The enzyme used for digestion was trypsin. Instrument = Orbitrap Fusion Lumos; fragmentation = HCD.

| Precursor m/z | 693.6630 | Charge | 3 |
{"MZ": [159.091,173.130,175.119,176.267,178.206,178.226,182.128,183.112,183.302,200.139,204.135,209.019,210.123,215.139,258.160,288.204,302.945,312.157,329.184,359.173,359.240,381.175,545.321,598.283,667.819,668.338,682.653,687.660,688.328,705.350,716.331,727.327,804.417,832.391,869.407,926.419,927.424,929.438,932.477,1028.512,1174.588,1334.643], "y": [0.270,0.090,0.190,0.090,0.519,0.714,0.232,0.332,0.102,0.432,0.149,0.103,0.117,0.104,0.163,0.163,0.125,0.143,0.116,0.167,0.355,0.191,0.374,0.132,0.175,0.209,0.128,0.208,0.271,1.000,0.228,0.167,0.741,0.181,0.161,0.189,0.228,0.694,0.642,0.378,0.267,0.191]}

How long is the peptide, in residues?
Peptide length = 16 residues.

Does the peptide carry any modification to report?
Yes, it bears carbamidomethylation on C8, a diglycine remnant of ubiquitin on K9 and carbamidomethylation on C12.

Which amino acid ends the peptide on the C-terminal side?
That is arginine (R).

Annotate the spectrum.
175.119 y_1 +R; 288.204 y_2 +L; 359.240 y_3 +A; 545.321 y_4 +W; 705.350 y_5 +C(cam); 804.417 y_6 +V; 932.477 y_7 +Q; 1334.643 y_9 +C(cam)K(gg); 667.819 y_9++; 832.391 y_12++ +AEE; 926.419 y_14++ +TS; 329.184 b_3 +QVT; 688.328 y_5-NH3; 210.123 b_2-H2O; 312.157 b_3-NH3; 598.283 b_6-H2O; 727.327 b_7-H2O; 200.139 a_2; 687.660 prec-H2O+++; 159.091 immonium W

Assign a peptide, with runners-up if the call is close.
QVTSAEEC(cam)K(gg)QVC(cam)WALR - 0.99

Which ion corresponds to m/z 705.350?
The peak at m/z 705.350 is y_5: the last 5 residues (CWALR), charge 1+.

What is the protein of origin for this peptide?
Transportin-3 (TNPO3, Q9Y5L0), residues 901 to 916.